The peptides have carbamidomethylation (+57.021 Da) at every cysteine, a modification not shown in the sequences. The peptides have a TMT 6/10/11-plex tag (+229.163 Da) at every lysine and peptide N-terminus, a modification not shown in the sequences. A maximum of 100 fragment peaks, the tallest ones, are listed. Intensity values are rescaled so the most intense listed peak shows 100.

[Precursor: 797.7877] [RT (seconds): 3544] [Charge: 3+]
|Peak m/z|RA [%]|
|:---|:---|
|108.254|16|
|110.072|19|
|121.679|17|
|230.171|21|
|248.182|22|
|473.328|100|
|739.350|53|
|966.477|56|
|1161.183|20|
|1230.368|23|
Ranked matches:
  GSYSDIGGPVITTQVTIPK | 0.60
Measured neutral mass: 2390.341 Da
Peaks accounted for:
473.328: y2
739.350: b5
966.477: b8
230.171: whole tag

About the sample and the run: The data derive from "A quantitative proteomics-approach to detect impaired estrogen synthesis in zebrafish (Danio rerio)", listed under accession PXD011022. Sample organism: Danio rerio. Conditions of this sample: material: testis; time: 21 days exposure. Protein cleavage by trypsin. Tandem mass spectra were obtained on Q Exactive.